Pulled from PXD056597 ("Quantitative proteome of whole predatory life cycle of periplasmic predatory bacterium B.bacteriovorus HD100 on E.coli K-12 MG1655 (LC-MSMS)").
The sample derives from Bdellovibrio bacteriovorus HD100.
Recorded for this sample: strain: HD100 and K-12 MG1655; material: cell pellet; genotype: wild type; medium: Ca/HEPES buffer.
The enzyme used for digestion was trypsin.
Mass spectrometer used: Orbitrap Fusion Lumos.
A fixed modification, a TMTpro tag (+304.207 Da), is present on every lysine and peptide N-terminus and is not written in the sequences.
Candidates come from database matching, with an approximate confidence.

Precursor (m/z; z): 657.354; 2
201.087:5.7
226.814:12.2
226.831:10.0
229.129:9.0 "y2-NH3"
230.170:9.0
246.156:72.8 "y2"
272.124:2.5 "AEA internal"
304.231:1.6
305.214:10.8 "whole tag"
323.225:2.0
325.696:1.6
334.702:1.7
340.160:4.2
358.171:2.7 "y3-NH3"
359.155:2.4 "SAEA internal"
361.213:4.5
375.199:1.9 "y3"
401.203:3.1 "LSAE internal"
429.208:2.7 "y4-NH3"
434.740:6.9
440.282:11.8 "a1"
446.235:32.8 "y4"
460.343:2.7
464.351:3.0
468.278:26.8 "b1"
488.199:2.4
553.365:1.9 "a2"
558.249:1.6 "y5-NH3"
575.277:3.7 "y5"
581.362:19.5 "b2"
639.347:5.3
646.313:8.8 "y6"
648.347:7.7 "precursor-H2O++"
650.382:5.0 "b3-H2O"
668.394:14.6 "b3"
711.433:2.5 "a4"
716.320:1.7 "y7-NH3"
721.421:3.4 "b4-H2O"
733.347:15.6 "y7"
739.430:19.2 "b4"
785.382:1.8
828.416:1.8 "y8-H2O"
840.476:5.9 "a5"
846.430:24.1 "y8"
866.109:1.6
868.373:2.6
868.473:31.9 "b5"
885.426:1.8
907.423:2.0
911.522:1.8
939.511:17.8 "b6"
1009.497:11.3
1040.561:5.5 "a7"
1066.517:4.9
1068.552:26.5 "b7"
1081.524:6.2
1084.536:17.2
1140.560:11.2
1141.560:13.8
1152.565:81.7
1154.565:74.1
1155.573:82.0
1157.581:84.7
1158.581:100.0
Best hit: YLSAEAEAR
Certainty: almost certain
Elemental formula: C51[13C]7H93N13[15N]2O19
Matched intensity: 41%
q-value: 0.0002
Source protein: ADP-heptose synthase (rfaE, Q6MPW9)
Residues: 143-151
Species: Bdellovibrio bacteriovorus
Residues whose order the peaks leave open: A8-R9